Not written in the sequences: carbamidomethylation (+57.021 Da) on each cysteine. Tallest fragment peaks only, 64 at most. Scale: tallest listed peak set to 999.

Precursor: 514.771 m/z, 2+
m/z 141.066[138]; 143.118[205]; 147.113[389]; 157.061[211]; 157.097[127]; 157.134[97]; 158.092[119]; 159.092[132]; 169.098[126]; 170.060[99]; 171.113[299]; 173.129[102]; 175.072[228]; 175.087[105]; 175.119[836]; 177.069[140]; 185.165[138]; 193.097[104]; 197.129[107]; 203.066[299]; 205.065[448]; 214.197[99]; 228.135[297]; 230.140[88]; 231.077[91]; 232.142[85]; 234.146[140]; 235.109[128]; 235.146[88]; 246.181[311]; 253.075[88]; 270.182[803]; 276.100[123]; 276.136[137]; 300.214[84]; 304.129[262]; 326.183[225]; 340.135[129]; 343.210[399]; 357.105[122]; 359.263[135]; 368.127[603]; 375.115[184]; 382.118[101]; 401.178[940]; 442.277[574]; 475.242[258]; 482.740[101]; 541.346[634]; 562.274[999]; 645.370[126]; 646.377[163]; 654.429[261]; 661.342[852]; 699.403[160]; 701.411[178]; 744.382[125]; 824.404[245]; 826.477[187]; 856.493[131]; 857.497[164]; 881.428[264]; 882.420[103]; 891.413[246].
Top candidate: SDGDLVVPAR
ID confidence: 99%
Modifications: none
Formula: C43H73N13O16
Monoisotopic mass: 1027.5298 Da
Backbone bonds with an ion: 6 of 9
Order taken from the database: S1-D2, G3-D4, P8-A9
Peaks accounted for: 158.09 (y1-NH3) | 175.07 (a2) | 175.12 (y1) | 203.07 (b2) | 326.18 (y3-NH3) | 343.21 (y3) | 357.11 (b4-H2O) | 375.12 (b4) | 442.28 (y4) | 541.35 (y5) | 654.43 (y6) | 826.48 (y8)

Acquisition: Derived from Rattus norvegicus. Recorded for this sample: strain: Sprague-Dawley; material: liver; treatment: disulfiram; dose: 100 mg/kg body weight; medium: standard diet; time: 12 weeks. Proteins were cut into peptides with trypsin. The instrument was Q Exactive, and the fragmentation method was HCD.